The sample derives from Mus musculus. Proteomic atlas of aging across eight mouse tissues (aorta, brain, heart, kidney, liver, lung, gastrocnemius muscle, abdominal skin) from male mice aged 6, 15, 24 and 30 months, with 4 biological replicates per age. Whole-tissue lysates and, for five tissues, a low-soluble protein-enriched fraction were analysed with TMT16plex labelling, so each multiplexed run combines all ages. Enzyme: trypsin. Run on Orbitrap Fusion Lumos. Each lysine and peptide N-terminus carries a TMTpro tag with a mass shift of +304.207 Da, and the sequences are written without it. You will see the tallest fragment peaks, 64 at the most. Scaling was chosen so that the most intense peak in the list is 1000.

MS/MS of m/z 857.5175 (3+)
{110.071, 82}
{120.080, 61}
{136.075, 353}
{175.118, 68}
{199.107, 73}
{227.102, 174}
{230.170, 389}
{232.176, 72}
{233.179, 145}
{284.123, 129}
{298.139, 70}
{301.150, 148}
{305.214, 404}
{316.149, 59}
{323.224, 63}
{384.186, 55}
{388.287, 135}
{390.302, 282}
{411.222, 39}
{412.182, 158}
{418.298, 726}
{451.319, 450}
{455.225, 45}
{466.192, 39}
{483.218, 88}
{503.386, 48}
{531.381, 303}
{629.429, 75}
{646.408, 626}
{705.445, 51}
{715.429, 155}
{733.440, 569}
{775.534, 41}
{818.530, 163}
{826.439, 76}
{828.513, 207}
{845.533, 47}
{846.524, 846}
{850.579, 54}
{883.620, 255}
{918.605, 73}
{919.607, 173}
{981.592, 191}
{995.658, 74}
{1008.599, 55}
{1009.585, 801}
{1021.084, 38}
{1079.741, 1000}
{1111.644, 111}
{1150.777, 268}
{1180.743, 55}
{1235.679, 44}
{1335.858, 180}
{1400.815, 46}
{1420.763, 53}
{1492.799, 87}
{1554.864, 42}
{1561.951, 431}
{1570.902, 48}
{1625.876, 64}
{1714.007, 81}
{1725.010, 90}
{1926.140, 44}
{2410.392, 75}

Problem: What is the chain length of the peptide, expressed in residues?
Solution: Residues: 15.

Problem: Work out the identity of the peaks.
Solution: [(451.319, "y1 +K"), (883.620, "y2 +K"), (1079.741, "y4 +PV"), (1150.777, "y5 +A"), (1335.858, "y7 +GQ"), (1561.951, "y9 +PE"), (1725.010, "y10 +Y"), (418.298, "b1 +L"), (531.381, "b2 +I"), (646.408, "b3 +N(+0.98)"), (733.440, "b4 +S"), (846.524, "b5 +L"), (1009.585, "b6 +Y"), (1235.679, "b8 +PE"), (1420.763, "b10 +GQ"), (715.429, "b4-H2O"), (828.513, "b5-H2O"), (390.302, "a1"), (503.386, "a2"), (705.445, "a4"), (818.530, "a5"), (981.592, "a6"), (199.107, "PE-CO internal"), (227.102, "PE internal"), (284.123, "PEG internal"), (298.139, "IN(+0.98)S-H2O internal"), (316.149, "IN(+0.98)S internal"), (412.182, "PEGQ internal"), (483.218, "PEGQA internal"), (629.429, "PVK internal"), (136.075, "Imm-Y"), (305.214, "cleaved tag")]

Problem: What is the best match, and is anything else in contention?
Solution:
1) LIN(+0.98)SLYPEGQAPVKK - 99%